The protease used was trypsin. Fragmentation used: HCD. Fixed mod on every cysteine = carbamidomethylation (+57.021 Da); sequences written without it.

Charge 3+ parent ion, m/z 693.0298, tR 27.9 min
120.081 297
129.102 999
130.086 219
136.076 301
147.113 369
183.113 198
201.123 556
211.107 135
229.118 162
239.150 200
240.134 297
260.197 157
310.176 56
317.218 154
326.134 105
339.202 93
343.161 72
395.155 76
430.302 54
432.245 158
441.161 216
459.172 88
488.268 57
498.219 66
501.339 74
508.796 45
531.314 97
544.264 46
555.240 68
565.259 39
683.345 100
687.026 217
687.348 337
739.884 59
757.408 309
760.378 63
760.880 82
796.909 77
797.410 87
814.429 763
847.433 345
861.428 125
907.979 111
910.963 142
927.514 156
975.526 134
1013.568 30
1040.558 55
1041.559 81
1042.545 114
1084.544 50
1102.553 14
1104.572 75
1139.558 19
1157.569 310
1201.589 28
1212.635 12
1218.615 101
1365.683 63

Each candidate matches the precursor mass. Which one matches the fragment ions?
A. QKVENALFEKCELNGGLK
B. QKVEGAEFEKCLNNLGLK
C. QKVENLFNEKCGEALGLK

C - QKVENLFNEKCGEALGLK. b and y ions matched to peaks: 7 for A, 7 for B and 17 for C.

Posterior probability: 99%
Interpreted peaks: 120.08: b2-H2O 2+ | 129.10: y1-H2O | 130.09: y1-NH3 | 147.11: y1 | 201.12: VE-CO internal | 211.11: VE-H2O internal | 229.12: VE internal | 239.15: b2-H2O | 240.13: b2-NH3 | 260.20: y2 | 317.22: y3 | 339.20: b3-NH3 | 343.16: VEN internal | 430.30: y4 | 488.27: y9 2+ | 501.34: y5 | 683.35: y12 2+ | 687.03: prec-H2O 3+ | 687.35: prec-NH3 3+ | 739.88: y13 2+ | 796.91: y14 2+ | 797.41: y14 2+ M+1 | 847.43: y8 | 861.43: y15 2+ | 910.96: y16 2+ | 975.53: y9 | 1084.54: b9-H2O | 1102.55: b9 | 1104.57: y10 | 1201.59: y11-NH3 | 1212.64: b10-H2O | 1218.62: y11 | 1365.68: y12